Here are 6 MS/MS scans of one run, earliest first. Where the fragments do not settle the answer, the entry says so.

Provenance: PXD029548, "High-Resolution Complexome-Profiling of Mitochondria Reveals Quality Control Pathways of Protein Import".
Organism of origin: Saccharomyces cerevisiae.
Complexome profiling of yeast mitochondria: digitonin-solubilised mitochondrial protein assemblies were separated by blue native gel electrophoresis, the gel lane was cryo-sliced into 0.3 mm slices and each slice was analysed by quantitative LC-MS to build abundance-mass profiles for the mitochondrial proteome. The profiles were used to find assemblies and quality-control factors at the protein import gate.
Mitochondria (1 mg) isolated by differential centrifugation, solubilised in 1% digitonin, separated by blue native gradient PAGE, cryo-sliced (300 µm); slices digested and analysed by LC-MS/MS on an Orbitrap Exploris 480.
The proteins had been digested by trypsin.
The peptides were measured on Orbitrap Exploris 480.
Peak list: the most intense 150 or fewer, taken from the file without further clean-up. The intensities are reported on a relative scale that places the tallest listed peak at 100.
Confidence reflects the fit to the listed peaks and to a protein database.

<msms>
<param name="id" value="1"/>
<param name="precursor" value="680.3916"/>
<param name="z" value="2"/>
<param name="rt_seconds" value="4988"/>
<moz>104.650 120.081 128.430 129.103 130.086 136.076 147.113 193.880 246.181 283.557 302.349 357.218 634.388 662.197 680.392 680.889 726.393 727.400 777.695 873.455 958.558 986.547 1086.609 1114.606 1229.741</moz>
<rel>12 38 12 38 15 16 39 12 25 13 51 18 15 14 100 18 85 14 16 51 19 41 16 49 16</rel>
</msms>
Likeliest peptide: RGLAVNDFLQVK (confidence 0.90)
Monoisotopic mass: 1358.7670 Da
Precursor mass error: +1.2 ppm
Share of listed intensity explained: 76%
Order not shown by the fragments: R1-D7
Fragment matches:
| m/z | ion |
|---|---|
| 147.11 | y1 |
| 246.18 | y2 |
| 634.39 | y5 |
| 726.39 | b7 |
| 873.46 | b8 |
| 986.55 | b9 |
| 1114.61 | b10 |
| 129.10 | y1-H2O |
| 130.09 | y1-NH3 |
| 357.22 | y3-NH3 |
| 1086.61 | a10 |
| 680.39 | p^2 |
| 120.08 | imm. F |
| 680.89 | p^2+i |
| 727.40 | b7+i |

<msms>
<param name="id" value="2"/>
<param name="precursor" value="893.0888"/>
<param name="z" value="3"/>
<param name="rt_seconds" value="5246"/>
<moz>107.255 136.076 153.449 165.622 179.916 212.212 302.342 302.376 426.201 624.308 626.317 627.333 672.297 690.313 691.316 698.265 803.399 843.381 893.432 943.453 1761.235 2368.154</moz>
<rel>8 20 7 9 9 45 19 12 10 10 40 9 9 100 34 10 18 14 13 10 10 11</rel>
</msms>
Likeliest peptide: NPDVSGC(cam)LVQYPATDGSILPPDSM(ox)K (confidence 0.60); alternatively other (confidence 0.40)
Fragment matches:
| m/z | ion |
|---|---|
| 690.31 | y6 |
| 803.40 | y7 |
| 426.20 | b4 |
| 843.38 | b8 |
| 626.32 | y6-CH4SO |
| 672.30 | y6-H2O |
| 136.08 | imm. Y |
| 691.32 | y6+i |

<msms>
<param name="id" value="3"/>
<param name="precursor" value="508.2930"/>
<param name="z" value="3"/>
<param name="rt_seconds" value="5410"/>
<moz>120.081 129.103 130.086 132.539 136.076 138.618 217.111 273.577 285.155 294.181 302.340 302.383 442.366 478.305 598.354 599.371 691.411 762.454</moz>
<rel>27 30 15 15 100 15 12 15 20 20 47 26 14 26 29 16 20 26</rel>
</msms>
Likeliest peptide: KQLDIYANVALFK (confidence 0.90)
Monoisotopic mass: 1521.8555 Da
Precursor mass error: +1.1 ppm
Share of listed intensity explained: 66%
Order not shown by the fragments: K1-I5, N8-V9, A10-L11, F12-K13
Fragment matches:
| m/z | ion |
|---|---|
| 294.18 | y2 |
| 478.31 | y4 |
| 691.41 | y6 |
| 762.45 | y7 |
| 598.35 | b5 |
| 129.10 | y1-H2O |
| 130.09 | y1-NH3 |
| 120.08 | b2-H2O^2 |
| 285.16 | int ANV |
| 136.08 | imm. Y |

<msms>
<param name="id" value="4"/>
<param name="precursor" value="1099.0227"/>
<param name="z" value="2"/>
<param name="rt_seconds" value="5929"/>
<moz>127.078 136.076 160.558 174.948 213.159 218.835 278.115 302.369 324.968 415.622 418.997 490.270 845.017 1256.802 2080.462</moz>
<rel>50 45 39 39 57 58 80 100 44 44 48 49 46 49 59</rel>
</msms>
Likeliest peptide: LVYNLSPSFNWSAHGFDDK (confidence 0.60); alternatively other (confidence 0.40)
Fragment matches:
| m/z | ion |
|---|---|
| 213.16 | b2 |
| 490.27 | b4 |
| 136.08 | imm. Y |

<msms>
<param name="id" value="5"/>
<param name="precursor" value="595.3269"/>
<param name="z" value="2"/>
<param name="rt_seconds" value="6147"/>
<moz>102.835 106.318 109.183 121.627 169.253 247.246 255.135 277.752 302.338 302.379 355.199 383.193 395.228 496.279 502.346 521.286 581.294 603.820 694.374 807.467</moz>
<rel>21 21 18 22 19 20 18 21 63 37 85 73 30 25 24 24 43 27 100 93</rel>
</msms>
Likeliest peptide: (pyro)-QSAIILADTFK (confidence 0.90)
Monoisotopic mass: 1188.6390 Da
Precursor mass error: +0.2 ppm
Share of listed intensity explained: 57%
Order not shown by the fragments: Q1-I4, A7-D8, T9-K11
Fragment matches:
| m/z | ion |
|---|---|
| 395.23 | y3 |
| 581.29 | y5 |
| 694.37 | y6 |
| 807.47 | y7 |
| 383.19 | b4 |
| 496.28 | b5 |
| 355.20 | a4 |

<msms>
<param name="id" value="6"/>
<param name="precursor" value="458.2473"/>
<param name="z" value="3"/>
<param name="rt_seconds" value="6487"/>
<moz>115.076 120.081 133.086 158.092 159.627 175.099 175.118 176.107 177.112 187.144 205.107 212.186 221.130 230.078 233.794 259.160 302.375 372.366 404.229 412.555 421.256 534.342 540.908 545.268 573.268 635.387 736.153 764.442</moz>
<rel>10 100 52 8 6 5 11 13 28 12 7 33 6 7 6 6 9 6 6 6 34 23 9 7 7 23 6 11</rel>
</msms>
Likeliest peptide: FTDGGLFTLFVR (confidence 0.90)
Monoisotopic mass: 1371.7187 Da
Precursor mass error: +1.0 ppm
Share of listed intensity explained: 53%
Order not shown by the fragments: F1-F7, F10-V11
Fragment matches:
| m/z | ion |
|---|---|
| 175.12 | y1 |
| 421.26 | y3 |
| 534.34 | y4 |
| 635.39 | y5 |
| 158.09 | y1-NH3 |
| 404.23 | y3-NH3 |
| 259.16 | y4-NH3^2 |
| 764.44 | y6-H2O |
| 573.27 | b6-H2O |
| 221.13 | a2 |
| 230.08 | int DGG |
| 120.08 | imm. F |